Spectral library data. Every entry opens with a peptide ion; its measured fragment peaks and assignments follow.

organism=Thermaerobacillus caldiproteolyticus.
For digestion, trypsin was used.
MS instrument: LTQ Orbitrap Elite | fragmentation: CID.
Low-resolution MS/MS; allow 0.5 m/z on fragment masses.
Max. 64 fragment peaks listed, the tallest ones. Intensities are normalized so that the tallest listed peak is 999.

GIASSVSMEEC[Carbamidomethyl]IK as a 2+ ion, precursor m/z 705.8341
242.07	52	b3
329.18	45	b4
388.35	44	a5
398.19	47	b5-H2O
416.18	55	b5
420.22	121	y3
426.27	49	?
462.22	41	?
479.21	120	?
480.27	123	?
487.35	48	a6
497.30	220	b6-H2O
515.26	127	b6
526.41	53	?
532.73	74	?
549.27	237	y4
550.40	79	y4 M+1
584.31	81	b7-H2O
585.29	50	?
586.84	47	?
596.56	117	?
602.72	138	?
611.92	62	?
619.38	84	?
620.75	160	y11(2+)
621.52	43	?
644.32	52	?
653.04	129	?
661.23	51	y5-NH3
672.63	45	?
673.79	42	?
678.37	281	y5
679.28	96	y5 M+1
688.09	425	?
689.36	69	?
695.93	70	?
696.76	265	prec-H2O(2+)
697.45	69	?
738.42	107	?
756.38	49	?
792.38	85	y6-NH3
793.61	48	?
809.37	401	y6
810.36	136	y6 M+1
826.48	54	?
844.45	48	b9-H2O
862.41	82	b9
878.40	47	y7-H2O
896.40	999	y7
897.42	427	y7 M+1
922.46	44	?
965.96	46	?
991.44	70	b10
995.44	284	y8
996.51	129	y8 M+1
1024.69	42	?
1082.53	166	y9
1083.49	65	y9 M+1
1169.53	225	y10
1170.70	100	y10 M+1
1240.59	95	y11
1246.47	47	b12-H2O
1264.69	100	b12
1265.63	92	b12 M+1
Certainty: confident, 99%

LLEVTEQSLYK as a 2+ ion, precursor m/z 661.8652
199.11	131	a2
227.26	177	b2
249.07	164	?
277.12	167	?
310.17	130	y2
356.22	236	b3
427.40	60	a4
446.44	79	?
455.31	185	b4
465.49	114	?
477.36	59	?
510.36	218	y4
511.36	82	y4 M+1
523.36	70	?
528.07	99	?
530.40	56	?
539.74	77	?
548.85	86	y9(2+)
549.62	60	?
556.29	114	b5
557.73	56	?
570.41	59	?
605.34	104	y10(2+)
609.75	61	?
617.25	64	?
618.30	131	?
630.62	73	?
632.35	66	?
633.33	111	?
634.61	62	?
638.47	293	y5
639.46	116	y5 M+1
643.40	166	?
644.34	178	?
652.61	433	prec-H2O(2+)
653.49	164	?
767.47	302	y6
768.42	80	y6 M+1
813.52	118	b7
818.55	153	?
819.70	62	?
862.40	84	?
868.52	999	y7
869.66	323	y7 M+1
879.52	121	?
880.44	146	?
900.82	64	?
927.36	69	?
929.75	105	?
932.52	348	?
933.52	147	?
934.57	58	?
967.60	469	y8
968.54	171	y8 M+1
975.52	67	?
1013.78	61	b9
1045.55	333	?
1046.65	198	?
1047.73	58	?
1054.59	73	?
1079.75	62	?
1096.60	737	y9
1097.58	346	y9 M+1
1176.69	111	b10
Certainty: confident, 99%

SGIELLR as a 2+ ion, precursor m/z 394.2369
144.97	29	b2
175.00	55	y1
185.26	12	?
213.03	60	?
229.11	15	?
230.04	42	a3
235.11	12	?
243.04	31	?
258.05	209	b3
259.07	15	?
262.11	11	?
263.07	20	?
281.04	11	?
288.11	152	y2
289.03	19	?
322.23	338	y5(2+)
322.92	22	?
351.11	29	?
359.16	37	a4
363.72	11	?
366.19	11	?
369.11	43	b4-H2O
371.14	10	?
376.05	28	?
377.10	23	?
384.60	30	?
385.30	111	prec-H2O(2+)
387.14	64	b4
401.26	249	y3
402.19	40	y3 M+1
472.22	21	a5
482.26	23	b5-H2O
500.26	72	b5
501.29	12	b5 M+1
530.29	999	y4
531.29	186	y4 M+1
532.25	10	?
544.22	17	?
545.43	19	?
595.47	13	?
602.39	15	?
613.32	47	b6
614.42	13	b6 M+1
643.39	154	y5
644.59	36	y5 M+1
700.41	36	y6
Certainty: confident, 99%

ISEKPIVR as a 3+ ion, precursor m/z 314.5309
173.08	30	a2
201.09	36	b2
240.13	12	?
242.78	22	y4(2+)
274.16	12	?
306.79	12	?
362.29	64	y6-H2O(2+)
362.92	10	?
371.28	106	y6(2+)
372.01	22	?
405.91	15	?
414.93	999	y7(2+)
415.97	25	?
419.92	107	?
484.35	31	y4
485.49	11	y4 M+1
Certainty: confident, 99%